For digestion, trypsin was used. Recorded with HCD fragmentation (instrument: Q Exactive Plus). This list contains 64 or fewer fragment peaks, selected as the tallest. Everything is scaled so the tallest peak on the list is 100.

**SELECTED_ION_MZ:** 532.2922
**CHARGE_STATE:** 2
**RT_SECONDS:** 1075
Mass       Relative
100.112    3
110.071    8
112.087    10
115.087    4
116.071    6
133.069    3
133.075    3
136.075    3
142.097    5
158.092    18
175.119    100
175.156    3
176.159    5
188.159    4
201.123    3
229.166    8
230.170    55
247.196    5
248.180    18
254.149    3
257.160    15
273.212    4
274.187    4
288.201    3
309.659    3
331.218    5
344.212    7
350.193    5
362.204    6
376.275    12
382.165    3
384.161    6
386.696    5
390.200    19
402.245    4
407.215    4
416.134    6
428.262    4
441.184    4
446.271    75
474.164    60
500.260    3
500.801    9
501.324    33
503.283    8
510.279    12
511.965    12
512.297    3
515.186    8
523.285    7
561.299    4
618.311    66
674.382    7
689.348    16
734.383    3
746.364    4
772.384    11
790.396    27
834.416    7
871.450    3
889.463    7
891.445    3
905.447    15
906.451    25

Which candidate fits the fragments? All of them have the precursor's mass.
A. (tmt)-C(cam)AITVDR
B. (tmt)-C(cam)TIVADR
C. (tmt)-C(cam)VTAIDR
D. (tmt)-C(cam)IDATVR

Option: D; peptide: (tmt)-C(cam)IDATVR. Series b and y, matched ions: 4 for A, 4 for B, 4 for C and 11 for D.

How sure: very strong, 99%
Peak labels: imm. R-17 = 112.087, y1-17 = 158.092, y1 = 175.119, TV internal = 201.123, cleaved tag = 230.170, y2-17 = 257.160, y2 = 274.187, a1 = 362.204, b1 = 390.200, y4-18 = 428.262, y4 = 446.271, b2 = 503.283, precursor-18^2 = 523.285, y5 = 561.299, b3 = 618.311, y6 = 674.382, b4 = 689.348, b5-18 = 772.384, b5 = 790.396, b6-18 = 871.450, b6 = 889.463